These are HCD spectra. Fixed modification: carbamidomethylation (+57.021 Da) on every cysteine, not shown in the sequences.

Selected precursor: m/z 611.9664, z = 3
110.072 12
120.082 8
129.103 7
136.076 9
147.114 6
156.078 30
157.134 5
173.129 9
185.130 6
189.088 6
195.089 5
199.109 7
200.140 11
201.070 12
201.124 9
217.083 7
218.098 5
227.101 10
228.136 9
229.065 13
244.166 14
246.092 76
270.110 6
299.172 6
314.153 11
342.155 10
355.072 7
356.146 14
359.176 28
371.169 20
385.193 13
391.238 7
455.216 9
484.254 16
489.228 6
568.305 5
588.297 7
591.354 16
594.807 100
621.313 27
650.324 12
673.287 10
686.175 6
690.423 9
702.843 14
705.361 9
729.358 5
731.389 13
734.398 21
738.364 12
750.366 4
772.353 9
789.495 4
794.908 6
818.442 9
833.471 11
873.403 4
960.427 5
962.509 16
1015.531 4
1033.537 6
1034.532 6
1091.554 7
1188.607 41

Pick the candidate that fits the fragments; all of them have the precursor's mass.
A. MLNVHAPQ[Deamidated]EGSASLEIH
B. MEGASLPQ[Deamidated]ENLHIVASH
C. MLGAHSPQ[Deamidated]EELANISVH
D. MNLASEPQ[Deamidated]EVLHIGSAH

Candidate D.

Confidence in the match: firm
Peaks accounted for:
- y1, 156.078
- y4, 371.169
- y5, 484.254
- y6, 621.313
- y7, 734.398
- y8, 833.471
- y9, 962.509
- y10, 1091.554
- y11, 1188.607
- y11++, 594.807
- y13++, 702.843
- y14++, 738.364
- y15++, 794.908
- b2, 246.092
- b3, 359.176
- y12-H2O++, 650.324
- y14-H2O++, 729.358
- b2-NH3, 229.065
- a2, 218.098
- LA-CO internal, 157.134
- LA internal, 185.130
- SE-CO internal, 189.088
- NL-CO internal, 200.140
- SE internal, 217.083
- NL internal, 228.136
- NLA internal, 299.172
- EPQ[Deamidated] internal, 356.146
- PQ[Deamidated]EV internal, 455.216
- PQ[Deamidated]EVLH internal, 705.361
- immonium H, 110.072